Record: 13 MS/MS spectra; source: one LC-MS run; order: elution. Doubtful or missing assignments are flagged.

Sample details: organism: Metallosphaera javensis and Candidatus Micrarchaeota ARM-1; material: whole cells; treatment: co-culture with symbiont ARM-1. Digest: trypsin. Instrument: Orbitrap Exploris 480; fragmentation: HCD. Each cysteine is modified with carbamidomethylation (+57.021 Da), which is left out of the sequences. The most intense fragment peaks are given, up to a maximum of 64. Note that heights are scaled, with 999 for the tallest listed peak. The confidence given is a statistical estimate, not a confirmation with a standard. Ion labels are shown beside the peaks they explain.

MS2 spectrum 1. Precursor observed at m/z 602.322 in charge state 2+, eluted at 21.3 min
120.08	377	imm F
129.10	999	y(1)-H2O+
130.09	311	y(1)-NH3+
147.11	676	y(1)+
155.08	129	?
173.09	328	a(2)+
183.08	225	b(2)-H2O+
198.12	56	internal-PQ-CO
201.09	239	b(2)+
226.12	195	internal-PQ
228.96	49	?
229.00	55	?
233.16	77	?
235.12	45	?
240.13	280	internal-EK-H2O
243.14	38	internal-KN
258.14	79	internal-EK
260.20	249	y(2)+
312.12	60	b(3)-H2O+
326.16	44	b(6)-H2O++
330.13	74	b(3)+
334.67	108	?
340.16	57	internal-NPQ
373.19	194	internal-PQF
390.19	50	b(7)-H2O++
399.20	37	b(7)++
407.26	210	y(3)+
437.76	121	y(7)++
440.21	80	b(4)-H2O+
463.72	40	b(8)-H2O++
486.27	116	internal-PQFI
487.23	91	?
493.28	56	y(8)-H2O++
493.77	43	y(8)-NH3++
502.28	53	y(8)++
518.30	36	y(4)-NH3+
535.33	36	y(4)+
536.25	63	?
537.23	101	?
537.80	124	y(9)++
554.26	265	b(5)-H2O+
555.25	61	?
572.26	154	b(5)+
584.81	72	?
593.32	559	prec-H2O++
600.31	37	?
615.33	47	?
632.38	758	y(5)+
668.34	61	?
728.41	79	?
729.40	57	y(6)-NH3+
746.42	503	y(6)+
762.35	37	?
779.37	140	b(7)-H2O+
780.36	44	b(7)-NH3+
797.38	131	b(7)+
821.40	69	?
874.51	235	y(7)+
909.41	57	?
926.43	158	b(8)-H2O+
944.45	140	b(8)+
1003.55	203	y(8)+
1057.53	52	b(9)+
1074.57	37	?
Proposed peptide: EAEKNPQFIK (prob. 50%) or EAEKNPQFLK (prob. 50%)
The I/L forms fit the peaks equally well.

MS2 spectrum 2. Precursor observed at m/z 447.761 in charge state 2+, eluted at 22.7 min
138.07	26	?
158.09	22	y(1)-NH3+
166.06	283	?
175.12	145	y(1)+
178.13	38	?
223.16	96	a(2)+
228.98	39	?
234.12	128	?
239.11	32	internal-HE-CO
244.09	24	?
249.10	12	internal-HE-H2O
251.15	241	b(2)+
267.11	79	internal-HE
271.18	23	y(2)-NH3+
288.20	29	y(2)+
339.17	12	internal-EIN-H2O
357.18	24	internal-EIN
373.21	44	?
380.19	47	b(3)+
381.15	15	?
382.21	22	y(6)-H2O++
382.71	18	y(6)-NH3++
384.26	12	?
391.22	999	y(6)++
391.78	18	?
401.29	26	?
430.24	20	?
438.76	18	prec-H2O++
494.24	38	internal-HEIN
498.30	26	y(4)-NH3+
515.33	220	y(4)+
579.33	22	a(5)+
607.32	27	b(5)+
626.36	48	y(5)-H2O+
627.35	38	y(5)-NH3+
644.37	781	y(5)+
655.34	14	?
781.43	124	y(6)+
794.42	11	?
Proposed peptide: IHEINLR (prob. 70%) or IHENILR (prob. 30%)
Two adjacent residues could be the other way round.

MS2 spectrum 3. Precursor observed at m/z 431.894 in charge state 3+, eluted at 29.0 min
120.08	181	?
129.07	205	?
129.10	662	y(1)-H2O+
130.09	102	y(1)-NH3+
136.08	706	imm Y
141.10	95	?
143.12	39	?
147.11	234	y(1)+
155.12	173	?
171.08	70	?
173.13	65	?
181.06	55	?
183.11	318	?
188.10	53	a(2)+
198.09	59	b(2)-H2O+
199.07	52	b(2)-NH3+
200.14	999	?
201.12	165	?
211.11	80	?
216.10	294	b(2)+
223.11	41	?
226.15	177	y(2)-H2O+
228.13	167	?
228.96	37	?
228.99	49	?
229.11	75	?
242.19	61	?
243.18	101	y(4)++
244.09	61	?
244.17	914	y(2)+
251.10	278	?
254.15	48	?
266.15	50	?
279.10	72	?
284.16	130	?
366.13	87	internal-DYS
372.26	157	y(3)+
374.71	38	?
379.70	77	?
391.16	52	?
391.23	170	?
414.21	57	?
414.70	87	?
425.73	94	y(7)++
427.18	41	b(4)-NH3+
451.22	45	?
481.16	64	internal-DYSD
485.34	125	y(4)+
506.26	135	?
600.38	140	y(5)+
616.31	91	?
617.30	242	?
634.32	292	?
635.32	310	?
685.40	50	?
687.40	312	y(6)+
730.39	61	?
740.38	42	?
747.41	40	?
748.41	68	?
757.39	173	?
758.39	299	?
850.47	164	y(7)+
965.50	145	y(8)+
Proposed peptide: TNLDYSDIKPK (prob. 99%)

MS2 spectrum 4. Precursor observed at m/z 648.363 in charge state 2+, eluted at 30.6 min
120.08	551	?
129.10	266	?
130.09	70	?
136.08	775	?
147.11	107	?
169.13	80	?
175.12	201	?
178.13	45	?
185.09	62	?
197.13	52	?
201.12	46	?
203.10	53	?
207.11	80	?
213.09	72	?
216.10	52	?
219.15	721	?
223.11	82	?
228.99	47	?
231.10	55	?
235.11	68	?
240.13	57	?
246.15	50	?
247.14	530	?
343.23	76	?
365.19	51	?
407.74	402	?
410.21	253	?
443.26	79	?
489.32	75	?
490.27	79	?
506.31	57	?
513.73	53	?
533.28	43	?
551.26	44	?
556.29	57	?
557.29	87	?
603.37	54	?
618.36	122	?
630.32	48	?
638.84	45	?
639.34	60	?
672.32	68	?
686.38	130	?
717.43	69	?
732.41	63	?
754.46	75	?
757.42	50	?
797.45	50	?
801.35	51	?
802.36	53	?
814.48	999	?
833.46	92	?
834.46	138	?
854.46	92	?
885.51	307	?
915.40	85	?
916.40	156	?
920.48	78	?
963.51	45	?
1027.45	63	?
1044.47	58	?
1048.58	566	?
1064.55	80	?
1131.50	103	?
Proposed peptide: no reliable match

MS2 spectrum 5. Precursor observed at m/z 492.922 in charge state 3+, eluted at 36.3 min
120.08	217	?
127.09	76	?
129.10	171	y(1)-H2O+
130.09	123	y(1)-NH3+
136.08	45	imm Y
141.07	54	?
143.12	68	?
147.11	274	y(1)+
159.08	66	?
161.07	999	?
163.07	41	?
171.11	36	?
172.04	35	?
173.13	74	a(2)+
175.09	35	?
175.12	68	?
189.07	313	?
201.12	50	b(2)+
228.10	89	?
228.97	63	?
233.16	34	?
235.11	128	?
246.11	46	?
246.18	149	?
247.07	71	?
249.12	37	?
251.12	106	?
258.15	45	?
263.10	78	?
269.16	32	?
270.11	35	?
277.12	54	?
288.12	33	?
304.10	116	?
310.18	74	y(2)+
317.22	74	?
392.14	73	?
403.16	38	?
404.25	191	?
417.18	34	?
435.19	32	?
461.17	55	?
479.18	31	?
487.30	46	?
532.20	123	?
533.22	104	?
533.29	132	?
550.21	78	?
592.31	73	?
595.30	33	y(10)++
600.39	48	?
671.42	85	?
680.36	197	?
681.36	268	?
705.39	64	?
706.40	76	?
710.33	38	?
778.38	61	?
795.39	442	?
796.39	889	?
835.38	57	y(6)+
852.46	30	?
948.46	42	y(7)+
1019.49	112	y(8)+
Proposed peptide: ISSAVAICHLDYK (prob. 90%)

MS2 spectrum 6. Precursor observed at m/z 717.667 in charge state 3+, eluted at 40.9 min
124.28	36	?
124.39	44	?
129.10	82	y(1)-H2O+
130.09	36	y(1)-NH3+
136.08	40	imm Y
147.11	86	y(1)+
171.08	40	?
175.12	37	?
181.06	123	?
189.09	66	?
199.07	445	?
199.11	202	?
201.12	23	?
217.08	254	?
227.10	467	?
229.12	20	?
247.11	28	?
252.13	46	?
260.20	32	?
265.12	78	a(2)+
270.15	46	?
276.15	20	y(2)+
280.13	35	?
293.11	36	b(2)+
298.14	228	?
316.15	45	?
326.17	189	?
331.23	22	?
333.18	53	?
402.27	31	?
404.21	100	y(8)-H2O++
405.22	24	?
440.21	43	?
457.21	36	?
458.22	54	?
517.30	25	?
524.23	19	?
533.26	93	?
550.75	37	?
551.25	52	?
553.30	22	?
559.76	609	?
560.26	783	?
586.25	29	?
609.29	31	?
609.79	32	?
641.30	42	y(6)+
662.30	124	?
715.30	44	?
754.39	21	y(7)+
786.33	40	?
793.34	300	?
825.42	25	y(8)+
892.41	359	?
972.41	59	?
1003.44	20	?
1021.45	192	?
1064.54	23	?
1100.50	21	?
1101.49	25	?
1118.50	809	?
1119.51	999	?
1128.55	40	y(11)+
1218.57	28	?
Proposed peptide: EYIDM(ox)NAGIGVM(ox)ALGHGNEK (prob. 90%)

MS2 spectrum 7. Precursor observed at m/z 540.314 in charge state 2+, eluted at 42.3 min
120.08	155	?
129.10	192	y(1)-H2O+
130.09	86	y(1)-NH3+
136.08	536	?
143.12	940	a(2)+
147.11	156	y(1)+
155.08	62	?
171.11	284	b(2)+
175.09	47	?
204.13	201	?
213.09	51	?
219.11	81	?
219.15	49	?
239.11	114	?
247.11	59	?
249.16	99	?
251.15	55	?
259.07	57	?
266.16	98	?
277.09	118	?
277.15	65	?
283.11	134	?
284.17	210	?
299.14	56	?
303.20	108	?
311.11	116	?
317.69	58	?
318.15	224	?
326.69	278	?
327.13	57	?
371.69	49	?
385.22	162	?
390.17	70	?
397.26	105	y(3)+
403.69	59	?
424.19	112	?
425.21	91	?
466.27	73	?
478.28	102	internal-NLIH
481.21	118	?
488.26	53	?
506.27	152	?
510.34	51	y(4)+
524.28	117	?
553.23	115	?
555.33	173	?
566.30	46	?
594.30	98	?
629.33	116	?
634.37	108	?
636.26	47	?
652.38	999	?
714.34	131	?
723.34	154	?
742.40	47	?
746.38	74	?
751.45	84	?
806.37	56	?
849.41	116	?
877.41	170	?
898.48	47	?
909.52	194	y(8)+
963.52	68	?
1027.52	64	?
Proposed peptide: GLGDNLIHLK (prob. 80%) or GLGDNLILHK (prob. 10%)
Two adjacent residues could be the other way round.
Apparently also in the isolation window: AVM(ox)YLEM(ox)VPGITHK (3+), giving 284.17 [y(2)+], 318.15 [b(3)+], 385.22 [y(3)+], 481.21 [b(4)+], 555.33 [y(5)+], 594.30 [b(5)+], 652.38 [y(6)+], 723.34 [b(6)+], 751.45 [y(7)+], 898.48 [y(8)+], 1027.52 [y(9)+]

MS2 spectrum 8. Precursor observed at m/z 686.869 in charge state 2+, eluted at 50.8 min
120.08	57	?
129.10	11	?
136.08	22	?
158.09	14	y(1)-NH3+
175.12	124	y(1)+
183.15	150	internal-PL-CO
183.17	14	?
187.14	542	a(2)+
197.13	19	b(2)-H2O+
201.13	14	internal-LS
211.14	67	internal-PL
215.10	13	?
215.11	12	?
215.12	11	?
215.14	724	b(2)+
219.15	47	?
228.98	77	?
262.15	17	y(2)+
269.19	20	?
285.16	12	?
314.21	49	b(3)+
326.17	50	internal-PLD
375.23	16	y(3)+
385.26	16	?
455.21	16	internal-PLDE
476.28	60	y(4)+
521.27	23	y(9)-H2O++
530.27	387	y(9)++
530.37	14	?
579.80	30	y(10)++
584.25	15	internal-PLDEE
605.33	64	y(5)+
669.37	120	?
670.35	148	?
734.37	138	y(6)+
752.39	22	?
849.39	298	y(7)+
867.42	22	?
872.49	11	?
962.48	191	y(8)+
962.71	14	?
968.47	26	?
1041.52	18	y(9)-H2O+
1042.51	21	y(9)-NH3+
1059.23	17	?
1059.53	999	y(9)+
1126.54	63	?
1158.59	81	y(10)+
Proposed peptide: TLVPLDEETLSR (prob. 99%)

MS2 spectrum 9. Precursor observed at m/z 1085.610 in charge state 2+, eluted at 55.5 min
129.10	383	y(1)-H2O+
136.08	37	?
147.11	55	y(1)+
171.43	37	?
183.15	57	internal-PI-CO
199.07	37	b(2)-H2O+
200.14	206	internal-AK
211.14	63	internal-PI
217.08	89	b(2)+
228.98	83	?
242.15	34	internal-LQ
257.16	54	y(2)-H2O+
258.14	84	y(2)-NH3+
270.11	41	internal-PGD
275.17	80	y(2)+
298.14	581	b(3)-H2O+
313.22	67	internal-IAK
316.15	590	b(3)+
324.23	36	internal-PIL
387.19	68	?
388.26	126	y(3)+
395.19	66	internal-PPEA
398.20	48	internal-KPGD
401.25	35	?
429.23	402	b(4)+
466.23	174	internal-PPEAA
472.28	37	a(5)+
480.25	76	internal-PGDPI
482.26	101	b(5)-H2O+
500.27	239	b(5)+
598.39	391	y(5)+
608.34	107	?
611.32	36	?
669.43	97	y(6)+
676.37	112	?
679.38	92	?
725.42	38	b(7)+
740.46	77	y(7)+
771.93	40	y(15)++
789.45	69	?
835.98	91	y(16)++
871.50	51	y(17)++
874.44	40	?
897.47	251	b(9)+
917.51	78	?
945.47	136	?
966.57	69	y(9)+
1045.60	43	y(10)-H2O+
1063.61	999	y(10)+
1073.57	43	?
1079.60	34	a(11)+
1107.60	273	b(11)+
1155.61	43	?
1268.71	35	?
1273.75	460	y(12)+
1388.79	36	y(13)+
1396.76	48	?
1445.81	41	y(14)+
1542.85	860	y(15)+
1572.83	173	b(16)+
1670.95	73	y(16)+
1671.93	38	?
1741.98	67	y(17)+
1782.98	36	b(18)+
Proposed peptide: DTVIAKPGDPIPPEAAPILQK (prob. 99%)

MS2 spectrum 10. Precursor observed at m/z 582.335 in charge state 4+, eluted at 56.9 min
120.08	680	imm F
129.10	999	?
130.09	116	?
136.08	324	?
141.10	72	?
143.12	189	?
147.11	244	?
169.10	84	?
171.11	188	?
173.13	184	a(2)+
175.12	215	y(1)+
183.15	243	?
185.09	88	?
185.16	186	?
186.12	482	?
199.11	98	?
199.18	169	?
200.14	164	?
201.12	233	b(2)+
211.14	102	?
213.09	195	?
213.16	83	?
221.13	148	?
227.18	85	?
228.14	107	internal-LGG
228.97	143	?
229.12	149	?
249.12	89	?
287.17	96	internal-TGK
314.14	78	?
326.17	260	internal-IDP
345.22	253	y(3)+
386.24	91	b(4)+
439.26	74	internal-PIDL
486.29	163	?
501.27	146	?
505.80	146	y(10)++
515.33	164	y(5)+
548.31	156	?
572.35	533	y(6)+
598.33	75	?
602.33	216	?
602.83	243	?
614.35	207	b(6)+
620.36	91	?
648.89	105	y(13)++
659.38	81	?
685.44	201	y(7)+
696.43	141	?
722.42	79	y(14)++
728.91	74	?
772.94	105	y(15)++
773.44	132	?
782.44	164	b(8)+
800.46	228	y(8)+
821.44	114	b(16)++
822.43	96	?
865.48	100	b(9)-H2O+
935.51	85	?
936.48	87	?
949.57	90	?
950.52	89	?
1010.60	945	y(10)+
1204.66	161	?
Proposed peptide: ISGKIDPATFTGKPIDLGGLAVR (prob. 99%)

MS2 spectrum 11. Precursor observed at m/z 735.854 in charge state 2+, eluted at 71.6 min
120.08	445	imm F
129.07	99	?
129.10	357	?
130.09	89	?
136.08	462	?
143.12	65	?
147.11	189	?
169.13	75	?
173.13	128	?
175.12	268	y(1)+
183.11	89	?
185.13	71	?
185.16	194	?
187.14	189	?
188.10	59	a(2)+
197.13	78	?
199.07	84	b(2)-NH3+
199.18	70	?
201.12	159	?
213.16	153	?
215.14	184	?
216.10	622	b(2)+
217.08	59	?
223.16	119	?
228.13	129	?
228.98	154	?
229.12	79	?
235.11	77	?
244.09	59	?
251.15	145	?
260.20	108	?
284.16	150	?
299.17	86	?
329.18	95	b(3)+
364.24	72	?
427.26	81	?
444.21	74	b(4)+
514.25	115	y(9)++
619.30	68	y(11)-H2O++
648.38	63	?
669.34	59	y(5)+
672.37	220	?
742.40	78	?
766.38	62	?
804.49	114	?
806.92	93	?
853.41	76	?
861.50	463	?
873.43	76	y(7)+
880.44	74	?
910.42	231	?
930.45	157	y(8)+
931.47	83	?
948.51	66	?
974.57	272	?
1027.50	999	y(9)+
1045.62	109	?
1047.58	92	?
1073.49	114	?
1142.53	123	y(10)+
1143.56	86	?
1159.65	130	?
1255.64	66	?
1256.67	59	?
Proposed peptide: TNLDPGGFAEFFR (prob. 99%)

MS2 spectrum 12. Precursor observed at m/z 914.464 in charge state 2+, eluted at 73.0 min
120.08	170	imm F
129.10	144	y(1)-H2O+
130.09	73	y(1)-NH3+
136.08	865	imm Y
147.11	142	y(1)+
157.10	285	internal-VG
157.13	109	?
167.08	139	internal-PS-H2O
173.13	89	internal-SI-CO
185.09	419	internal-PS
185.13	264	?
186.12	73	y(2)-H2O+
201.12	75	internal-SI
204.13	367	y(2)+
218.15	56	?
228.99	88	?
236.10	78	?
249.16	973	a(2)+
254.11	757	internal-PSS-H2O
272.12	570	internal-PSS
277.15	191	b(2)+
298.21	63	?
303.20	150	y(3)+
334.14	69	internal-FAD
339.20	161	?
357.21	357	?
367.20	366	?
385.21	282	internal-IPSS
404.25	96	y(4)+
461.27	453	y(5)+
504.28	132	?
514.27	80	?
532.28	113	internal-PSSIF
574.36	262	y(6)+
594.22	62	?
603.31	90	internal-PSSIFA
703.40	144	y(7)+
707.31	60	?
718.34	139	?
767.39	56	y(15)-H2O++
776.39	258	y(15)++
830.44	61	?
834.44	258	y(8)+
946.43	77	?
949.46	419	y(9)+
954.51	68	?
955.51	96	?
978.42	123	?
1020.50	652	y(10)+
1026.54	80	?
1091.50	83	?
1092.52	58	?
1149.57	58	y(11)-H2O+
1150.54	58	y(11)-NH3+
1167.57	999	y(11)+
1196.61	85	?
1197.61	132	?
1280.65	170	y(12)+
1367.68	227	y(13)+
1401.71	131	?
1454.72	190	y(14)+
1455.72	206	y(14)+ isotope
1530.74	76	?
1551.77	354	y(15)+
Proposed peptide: YIPSSIFADMEIGTVGK (prob. 99%)

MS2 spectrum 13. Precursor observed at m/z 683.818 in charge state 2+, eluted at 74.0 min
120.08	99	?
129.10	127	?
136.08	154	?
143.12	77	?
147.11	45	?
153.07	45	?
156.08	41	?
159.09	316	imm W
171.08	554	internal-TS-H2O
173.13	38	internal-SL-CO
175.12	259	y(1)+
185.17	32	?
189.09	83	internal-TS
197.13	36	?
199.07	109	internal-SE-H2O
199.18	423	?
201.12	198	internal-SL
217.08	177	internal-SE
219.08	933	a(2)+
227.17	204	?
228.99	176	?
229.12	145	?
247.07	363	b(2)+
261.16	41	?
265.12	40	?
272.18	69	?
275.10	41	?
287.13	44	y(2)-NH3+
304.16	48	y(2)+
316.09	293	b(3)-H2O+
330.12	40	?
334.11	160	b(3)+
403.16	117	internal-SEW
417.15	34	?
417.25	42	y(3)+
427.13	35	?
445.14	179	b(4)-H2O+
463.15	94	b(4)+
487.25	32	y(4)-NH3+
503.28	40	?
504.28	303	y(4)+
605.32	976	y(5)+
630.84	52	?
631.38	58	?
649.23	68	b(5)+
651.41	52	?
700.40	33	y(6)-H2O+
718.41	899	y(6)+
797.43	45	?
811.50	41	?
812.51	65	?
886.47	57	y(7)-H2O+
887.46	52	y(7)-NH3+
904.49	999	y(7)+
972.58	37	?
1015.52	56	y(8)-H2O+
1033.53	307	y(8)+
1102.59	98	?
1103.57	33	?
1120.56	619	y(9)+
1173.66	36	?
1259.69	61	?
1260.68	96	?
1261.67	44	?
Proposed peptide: DMSEWITSLER (prob. 95%)